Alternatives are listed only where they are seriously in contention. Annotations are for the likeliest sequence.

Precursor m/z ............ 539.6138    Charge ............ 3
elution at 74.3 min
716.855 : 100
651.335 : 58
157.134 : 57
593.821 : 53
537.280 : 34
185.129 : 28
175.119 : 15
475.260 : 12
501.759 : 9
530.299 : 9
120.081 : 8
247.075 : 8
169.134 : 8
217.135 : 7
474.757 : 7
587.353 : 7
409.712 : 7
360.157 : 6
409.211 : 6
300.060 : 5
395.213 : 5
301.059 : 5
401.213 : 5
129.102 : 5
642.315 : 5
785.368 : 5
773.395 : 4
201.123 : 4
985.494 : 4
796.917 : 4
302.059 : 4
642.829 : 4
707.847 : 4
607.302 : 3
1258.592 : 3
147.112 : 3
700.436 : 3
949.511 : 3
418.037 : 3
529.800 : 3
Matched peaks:
175.119: y1 +R
401.213: y3 +PE
501.759: y8^2
537.280: y9^2 +A
593.821: y10^2 +I
651.335: y11^2 +D
716.855: y12^2 +M
773.395: y13^2 +L
185.129: b2 +AL
785.368: y6-17
985.494: y8-17
707.847: y12-18^2
157.134: a2
201.123: internal-SL
247.075: internal-MD
360.157: internal-LMD
Best match: ALMDIASLMNRPER
Probability correct: 99%
Molecular formula: C67H117N21O21S2
Calculated mass: 1615.8174 Da
Explained intensity: 75%
Bond coverage: 8 of 13
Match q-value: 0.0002
Organism: Paracoccus denitrificans
Order taken from the database: S7-R11, P12-E13

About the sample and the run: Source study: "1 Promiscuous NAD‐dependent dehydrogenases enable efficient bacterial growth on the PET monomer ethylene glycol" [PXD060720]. Sample source (organism): Paracoccus denitrificans SD1. Recorded for this sample: material: cells. Proteolytic enzyme: trypsin. The mass spectrometer used was Orbitrap Exploris 480, with HCD as the fragmentation method.